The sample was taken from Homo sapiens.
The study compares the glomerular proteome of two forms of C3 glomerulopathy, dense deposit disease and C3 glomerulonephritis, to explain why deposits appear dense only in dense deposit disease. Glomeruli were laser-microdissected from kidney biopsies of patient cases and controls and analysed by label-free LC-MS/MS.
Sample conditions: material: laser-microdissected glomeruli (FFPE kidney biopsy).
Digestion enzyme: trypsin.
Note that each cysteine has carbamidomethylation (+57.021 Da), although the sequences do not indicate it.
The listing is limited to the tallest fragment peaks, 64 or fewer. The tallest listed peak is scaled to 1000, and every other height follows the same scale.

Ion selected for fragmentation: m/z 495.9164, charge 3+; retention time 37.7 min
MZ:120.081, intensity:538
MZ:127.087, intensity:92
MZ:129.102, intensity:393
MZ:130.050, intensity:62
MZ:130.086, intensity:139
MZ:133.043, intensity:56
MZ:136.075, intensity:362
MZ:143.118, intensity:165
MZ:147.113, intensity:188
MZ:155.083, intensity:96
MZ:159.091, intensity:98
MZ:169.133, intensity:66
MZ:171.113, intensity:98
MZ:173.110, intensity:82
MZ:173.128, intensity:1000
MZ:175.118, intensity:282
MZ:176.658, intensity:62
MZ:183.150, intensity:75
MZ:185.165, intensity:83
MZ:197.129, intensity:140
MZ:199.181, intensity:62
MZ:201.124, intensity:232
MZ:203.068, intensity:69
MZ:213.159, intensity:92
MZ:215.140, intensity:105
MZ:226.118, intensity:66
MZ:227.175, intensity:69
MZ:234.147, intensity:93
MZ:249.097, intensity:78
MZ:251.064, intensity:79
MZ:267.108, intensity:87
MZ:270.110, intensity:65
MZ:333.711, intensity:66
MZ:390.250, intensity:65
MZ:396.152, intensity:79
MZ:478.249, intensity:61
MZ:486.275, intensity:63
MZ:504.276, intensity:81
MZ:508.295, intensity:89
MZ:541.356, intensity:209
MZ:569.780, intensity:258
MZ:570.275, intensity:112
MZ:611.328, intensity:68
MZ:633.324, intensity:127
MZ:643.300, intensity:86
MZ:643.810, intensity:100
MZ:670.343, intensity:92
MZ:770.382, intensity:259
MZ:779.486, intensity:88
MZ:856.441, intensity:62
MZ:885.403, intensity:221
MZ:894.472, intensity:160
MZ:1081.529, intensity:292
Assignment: SLFGPVDHEELSR
Chance of being right: 99%
Calculated mass: 1484.7260 Da | Mass error: +1.0 ppm | Intensity explained: 52% | Backbone bonds with an ion: 8 of 12 | Observed mass: 1484.727 Da | Order not fixed by the main ion series: S1-L2, P5-V6, E10-S12
Matched peaks: y1+ +R (175.118) | y4+ +ELS (504.276) | y5+ +E (633.324) | y6+ +H (770.382) | y7+ +D (885.403) | y9+ +PV (1081.529) | y10++ +G (569.780) | y11++ +F (643.300) | b2+ +SL (201.124) | y4-H2O+ (486.275) | a2+ (173.128) | int. GP-CO (127.087) | int. GP (155.083) | int. PV-CO (169.133) | int. PV (197.129) | int. HE-H2O (249.097) | int. HE (267.108) | int. HEE (396.152) | immonium F (120.081)